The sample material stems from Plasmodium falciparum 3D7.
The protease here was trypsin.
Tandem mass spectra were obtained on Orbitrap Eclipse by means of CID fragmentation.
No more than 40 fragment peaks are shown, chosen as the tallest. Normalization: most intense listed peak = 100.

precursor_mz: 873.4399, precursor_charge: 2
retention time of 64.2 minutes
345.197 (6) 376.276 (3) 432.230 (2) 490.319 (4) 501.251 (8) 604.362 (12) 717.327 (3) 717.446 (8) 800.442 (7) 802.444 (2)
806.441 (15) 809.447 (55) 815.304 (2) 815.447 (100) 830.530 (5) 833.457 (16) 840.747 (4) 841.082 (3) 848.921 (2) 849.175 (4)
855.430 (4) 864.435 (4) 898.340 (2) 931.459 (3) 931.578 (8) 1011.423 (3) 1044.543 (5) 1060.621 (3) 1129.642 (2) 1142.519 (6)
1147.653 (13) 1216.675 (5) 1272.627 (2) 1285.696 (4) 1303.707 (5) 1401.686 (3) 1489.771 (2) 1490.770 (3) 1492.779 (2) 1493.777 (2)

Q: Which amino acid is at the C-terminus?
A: That is lysine (K).

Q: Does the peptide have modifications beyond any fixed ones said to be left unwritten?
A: Yes: a TMT 6/10/11-plex tag on the N-terminus, phosphorylation on S3 and a TMT 6/10/11-plex tag on K11.

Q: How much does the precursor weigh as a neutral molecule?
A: A neutral mass of 1744.865 Da follows from (m/z − 1.00728) × 2.

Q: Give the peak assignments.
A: 345.197 is b1 | 376.276 is y1 | 432.230 is b2 | 490.319 is y2 | 501.251 is b3-98 | 604.362 is y3 | 717.327 is b5-98 | 717.446 is y4 | 815.304 is b5 | 830.530 is y5 | 864.435 is prec-18^2+ | 898.340 is b6-18 | 931.459 is b7-98 | 931.578 is y6 | 1011.423 is b7-18 | 1044.543 is b8-98 | 1060.621 is y7 | 1129.642 is y8-18 | 1142.519 is b8 | 1147.653 is y8 | 1216.675 is y9-98 | 1272.627 is b10-98 | 1303.707 is y10-98 | 1401.686 is y10

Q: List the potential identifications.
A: [TMT6plex]-DSS[Phospho]SETLINNK[TMT6plex], fairly confident; [TMT6plex]-DSSS[Phospho]ETLINNK[TMT6plex], doubtful
These differ only in where the modification sits.

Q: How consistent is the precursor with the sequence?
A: m/z calculated: 873.4398. Resulting error: +0.1 ppm.

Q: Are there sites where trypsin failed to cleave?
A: No missed cleavages.

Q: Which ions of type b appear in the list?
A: b1, b2, b5 and b8.